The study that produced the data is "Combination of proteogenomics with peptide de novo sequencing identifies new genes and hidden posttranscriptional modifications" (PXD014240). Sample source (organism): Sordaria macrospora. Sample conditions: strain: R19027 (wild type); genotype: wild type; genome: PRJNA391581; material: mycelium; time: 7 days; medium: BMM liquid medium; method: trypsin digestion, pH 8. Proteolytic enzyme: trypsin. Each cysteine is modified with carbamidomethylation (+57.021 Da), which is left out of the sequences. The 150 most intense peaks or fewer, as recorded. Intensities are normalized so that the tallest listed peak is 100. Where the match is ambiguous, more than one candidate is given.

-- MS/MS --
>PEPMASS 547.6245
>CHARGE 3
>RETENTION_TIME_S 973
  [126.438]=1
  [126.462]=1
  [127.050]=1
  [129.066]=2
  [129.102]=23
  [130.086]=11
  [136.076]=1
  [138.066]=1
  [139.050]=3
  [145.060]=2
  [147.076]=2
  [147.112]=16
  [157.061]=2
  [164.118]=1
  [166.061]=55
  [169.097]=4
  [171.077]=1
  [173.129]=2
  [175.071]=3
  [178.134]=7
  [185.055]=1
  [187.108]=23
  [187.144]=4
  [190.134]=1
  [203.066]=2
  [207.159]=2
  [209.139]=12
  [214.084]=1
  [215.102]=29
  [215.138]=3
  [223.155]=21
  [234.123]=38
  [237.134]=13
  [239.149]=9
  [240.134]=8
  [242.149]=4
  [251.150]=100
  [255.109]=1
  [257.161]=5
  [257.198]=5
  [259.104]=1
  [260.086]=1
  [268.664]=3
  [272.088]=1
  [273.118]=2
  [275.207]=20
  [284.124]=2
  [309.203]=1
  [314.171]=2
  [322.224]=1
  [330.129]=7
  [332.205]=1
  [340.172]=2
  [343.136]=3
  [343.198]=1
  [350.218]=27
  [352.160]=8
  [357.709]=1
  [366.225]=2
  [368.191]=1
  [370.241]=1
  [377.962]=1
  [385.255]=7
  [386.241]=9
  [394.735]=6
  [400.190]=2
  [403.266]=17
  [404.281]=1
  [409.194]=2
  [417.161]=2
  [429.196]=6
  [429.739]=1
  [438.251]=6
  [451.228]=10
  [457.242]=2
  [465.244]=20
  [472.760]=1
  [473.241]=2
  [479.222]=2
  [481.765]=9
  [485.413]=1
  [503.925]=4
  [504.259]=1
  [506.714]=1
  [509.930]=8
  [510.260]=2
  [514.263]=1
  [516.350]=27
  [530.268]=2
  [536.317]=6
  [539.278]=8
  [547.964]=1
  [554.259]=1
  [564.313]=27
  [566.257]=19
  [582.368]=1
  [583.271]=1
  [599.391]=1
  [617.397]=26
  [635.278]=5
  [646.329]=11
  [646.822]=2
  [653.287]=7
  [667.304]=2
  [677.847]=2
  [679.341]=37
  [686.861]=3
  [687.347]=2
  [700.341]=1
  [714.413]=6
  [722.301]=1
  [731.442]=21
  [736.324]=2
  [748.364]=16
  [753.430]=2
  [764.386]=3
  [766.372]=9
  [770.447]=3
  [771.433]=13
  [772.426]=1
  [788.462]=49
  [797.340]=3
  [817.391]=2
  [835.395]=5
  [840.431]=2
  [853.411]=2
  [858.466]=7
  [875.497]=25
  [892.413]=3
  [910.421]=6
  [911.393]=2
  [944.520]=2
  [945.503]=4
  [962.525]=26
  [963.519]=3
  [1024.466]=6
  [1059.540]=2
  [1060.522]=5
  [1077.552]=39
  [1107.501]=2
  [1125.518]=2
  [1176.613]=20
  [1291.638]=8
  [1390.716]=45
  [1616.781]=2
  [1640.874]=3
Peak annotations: 147.112 is y1 +K, 275.207 is y2 +K, 403.266 is y3 +Q, 516.350 is y4 +L, 617.397 is y5 +T, 309.203 is y5^2, 731.442 is y6 +N, 366.225 is y6^2, 788.462 is y7 +G, 394.735 is y7^2, 875.497 is y8 +S, 438.251 is y8^2, 962.525 is y9 +S, 481.765 is y9^2, 1077.552 is y10 +D, 539.278 is y10^2, 1176.613 is y11 +V, 1291.638 is y12 +D, 646.329 is y12^2, 1390.716 is y13 +V, 764.386 is y14^2 +H, 509.930 is y14^3, 251.150 is b2 +IH, 350.218 is b3 +V, 465.244 is b4 +D, 564.313 is b5 +V, 679.341 is b6 +D, 340.172 is b6^2, 766.372 is b7 +S, 853.411 is b8 +S, 910.421 is b9 +G, 1024.466 is b10 +N, 1125.518 is b11 +T, 129.102 is y1-H2O, 130.086 is y1-NH3, 257.198 is y2-H2O, 385.255 is y3-H2O, 386.241 is y3-NH3, 599.391 is y5-H2O, 714.413 is y6-NH3, 357.709 is y6-NH3^2, 770.447 is y7-H2O, 771.433 is y7-NH3, 858.466 is y8-NH3, 429.739 is y8-NH3^2, 944.520 is y9-H2O, 945.503 is y9-NH3, 472.760 is y9-H2O^2, 1059.540 is y10-H2O, 1060.522 is y10-NH3, 530.268 is y10-H2O^2, 686.861 is y13-H2O^2, 687.347 is y13-NH3^2, 332.205 is b3-H2O, 748.364 is b7-H2O, 835.395 is b8-H2O, 892.413 is b9-H2O, 1107.501 is b11-H2O, 554.259 is b11-H2O^2, 223.155 is a2, 322.224 is a3, 536.317 is a5, 127.050 is int. SG-H2O, 145.060 is int. SG, 147.076 is int. SS-CO, 157.061 is int. SS-H2O, 175.071 is int. SS, 185.055 is int. DS-H2O, 187.108 is int. VD-CO, 187.144 is int. TL-CO, 203.066 is int. DS, 209.139 is int. HV-CO, 215.102 is int. VD, 215.138 is int. TL, 237.134 is int. HV, 242.149 is int. LQ, 255.109 is int. GNT-H2O, 257.161 is int. QK, 259.104 is int. SGN, 273.118 is int. GNT, 314.171 is int. VDV, 330.129 is int. DVD, 343.198 is int. TLQ, 352.160 is int. HVD, 370.241 is int. LQK, 417.161 is int. DVDS, 429.196 is int. VDVD, 451.228 is int. HVDV, 457.242 is int. NTLQ, 510.260 is y14^3 iso1
Top hit: IHVDVDSSGNTLQKK (prob. 0.99)
Mods: none
Formula: C69H117N21O25
Calculated mass: 1639.8529 Da
Precursor mass error: -0.8 ppm
Explained intensity: 80%
Bonds covered: 14 of 14
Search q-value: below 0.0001
From protein: threonine--tRNA ligase (SMACR_03505, A0A8S8ZFC1)
Organism: Sordaria macrospora
Precursor neutral mass: 1639.852 Da
Stretches of unproven order: none